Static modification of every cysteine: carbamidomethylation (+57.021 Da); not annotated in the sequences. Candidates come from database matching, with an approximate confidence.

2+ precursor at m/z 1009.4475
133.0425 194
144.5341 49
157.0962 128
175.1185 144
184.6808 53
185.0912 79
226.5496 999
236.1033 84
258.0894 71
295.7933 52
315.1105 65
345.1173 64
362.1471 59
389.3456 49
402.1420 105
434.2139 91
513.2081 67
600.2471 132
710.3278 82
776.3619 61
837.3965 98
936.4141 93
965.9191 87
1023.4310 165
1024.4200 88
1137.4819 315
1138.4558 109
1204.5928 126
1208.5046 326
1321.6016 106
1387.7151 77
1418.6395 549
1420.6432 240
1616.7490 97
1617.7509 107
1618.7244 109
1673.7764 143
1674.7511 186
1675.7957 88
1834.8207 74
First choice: SPCGPTPLANSCNEVCVR [confident, 99%]
Calculated mass: 2016.8816 Da; Precursor error: -0.6 ppm; Explained intensity: 57%; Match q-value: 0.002; Observed mass: 2016.880 Da; Peptide ends: one end was not made by the enzyme; Stretches of unproven order: P5-T6, N13-V15, C16-V17
Annotated peaks:
133.04 immonium C(cam)
157.10 a2
175.12 y1
185.09 b2
258.09 int. PC
315.11 int. PCG
345.12 b3
402.14 b4
434.21 y3
513.21 int. PCGPT
600.25 b6
776.36 y6
837.40 y15++
936.41 y7
965.92 y17++
1023.43 y8
1137.48 y9
1208.50 y10
1321.60 y11
1418.64 y12
1616.75 y14
1617.75 y14 M+1
1673.78 y15

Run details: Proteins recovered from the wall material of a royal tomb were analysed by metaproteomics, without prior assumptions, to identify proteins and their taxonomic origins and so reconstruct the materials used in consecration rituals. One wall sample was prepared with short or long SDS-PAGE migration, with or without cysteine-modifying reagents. The sample: material: tomb wall material. Protein digestion was performed with trypsin. Which instrument? Orbitrap Exploris 480.